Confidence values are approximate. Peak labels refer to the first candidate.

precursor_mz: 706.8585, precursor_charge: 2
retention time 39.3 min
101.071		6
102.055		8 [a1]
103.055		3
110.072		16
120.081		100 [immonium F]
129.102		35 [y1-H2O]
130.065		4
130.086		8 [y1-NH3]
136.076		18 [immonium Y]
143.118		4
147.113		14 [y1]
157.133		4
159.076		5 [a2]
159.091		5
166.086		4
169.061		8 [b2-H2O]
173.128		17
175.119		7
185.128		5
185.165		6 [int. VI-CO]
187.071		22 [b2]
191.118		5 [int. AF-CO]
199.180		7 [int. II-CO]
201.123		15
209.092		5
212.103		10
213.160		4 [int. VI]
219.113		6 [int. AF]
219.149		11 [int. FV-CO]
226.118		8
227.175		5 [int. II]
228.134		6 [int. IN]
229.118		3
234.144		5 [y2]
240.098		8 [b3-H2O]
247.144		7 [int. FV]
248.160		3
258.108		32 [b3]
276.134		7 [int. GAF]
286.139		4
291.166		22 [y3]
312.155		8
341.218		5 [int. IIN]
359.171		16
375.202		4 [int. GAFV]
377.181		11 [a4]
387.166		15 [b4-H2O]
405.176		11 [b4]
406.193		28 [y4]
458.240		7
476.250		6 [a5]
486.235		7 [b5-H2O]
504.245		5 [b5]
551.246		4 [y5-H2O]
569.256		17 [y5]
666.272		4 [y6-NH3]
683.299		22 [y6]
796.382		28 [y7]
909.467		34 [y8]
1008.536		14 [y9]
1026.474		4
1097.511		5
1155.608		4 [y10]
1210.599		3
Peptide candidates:
  EGAFVIINYN[Deamidated]GSK | 0.99
Modified residues: deamidation on N10
Formula: C64H97N15O21
Monoisotopic mass: 1411.6983 Da
Precursor error: +2.9 ppm
Intensity explained: 77%
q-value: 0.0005
From protein: 3-oxoacyl-[acyl-carrier-protein] reductase (fabG, C7G5L0)
Taxon: Roseburia intestinalis
Observed mass: 1411.702 Da

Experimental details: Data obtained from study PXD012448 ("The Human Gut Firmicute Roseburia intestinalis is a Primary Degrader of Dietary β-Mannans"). The sample was obtained from Roseburia intestinalis L1-82. Experimental condition: strain: L1-82; genome: PRJNA30005; medium: YCFA with 0.5% glucose; time: mid-exponential phase. Protease: trypsin. These are HCD spectra acquired on Q Exactive.